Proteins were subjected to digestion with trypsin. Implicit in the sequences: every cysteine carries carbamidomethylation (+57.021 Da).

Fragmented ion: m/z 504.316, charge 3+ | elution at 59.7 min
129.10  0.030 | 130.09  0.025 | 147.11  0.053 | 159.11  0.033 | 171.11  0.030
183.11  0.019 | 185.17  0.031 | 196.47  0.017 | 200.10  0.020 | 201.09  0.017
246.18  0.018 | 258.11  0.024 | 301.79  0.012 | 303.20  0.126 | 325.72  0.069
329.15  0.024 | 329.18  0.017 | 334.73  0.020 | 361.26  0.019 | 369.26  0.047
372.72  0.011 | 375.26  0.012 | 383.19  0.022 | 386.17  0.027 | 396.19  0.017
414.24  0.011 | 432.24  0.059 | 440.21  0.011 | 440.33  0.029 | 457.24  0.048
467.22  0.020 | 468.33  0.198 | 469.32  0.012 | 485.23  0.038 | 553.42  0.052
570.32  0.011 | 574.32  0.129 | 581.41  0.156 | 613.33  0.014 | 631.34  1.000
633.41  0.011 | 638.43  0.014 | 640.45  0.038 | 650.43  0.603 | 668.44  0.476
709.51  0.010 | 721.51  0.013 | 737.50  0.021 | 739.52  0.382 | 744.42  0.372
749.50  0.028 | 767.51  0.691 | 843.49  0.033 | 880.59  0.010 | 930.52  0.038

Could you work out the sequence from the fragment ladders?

The precursor's neutral mass is 1509.926 Da, given m/z 504.316 and charge 3+.

The y-ion series, read from the C-terminus, with a start of 19.018 (water plus a proton):
y1 147.11: +128.09 = K
y2 246.18: +99.07 = V
y3 303.20: +57.02 = G
y4 432.24: +129.04 = E
y6 574.32: +142.08 = tentatively A + A
y7 631.34: +57.02 = G
y8 744.42: +113.08 = L/I
y9 843.49: +99.07 = V
y10 930.52: +87.03 = S
Difference between MH+ and the last y ion: 580.41 = unidentified residues

Here is the b series, read from the N-terminus and starting from a proton (1.007):
b? 369.26: +368.25 = unidentified residues
b? 468.33: +99.07 = V
b? 581.41: +113.08 = L/I
b? 668.44: +87.03 = S
b? 767.51: +99.07 = V
b? 880.59: +113.08 = L/I

These steps get as far as <gap 368.25>VLSVLG<gap 142.08>EGVK, leaving the gaps open. Read L as L or I.

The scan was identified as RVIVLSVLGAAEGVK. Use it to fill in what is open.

368.25: RVI, 368.254 by calculation
142.08: AA, 142.074 by calculation
Whole peptide: calculated 1509.924 Da, measured 1509.926.

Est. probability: 0.99
Assigned peaks: 147.11: y1, 246.18: y2, 303.20: y3, 432.24: y4, 574.32: y6, 631.34: y7, 744.42: y8, 372.72: y8++, 843.49: y9, 930.52: y10, 369.26: b3, 468.33: b4, 581.41: b5, 668.44: b6, 334.73: b6++, 767.51: b7, 880.59: b8, 129.10: y1-H2O, 130.09: y1-NH3, 414.24: y4-H2O, 613.33: y7-H2O, 650.43: b6-H2O, 325.72: b6-H2O++, 749.50: b7-H2O, 375.26: b7-H2O++, 440.33: a4, 553.42: a5, 640.45: a6, 739.52: a7, 171.11: int LG, 200.10: int GAA, 201.09: int AE, 258.11: int AEG, 329.15: int GAAE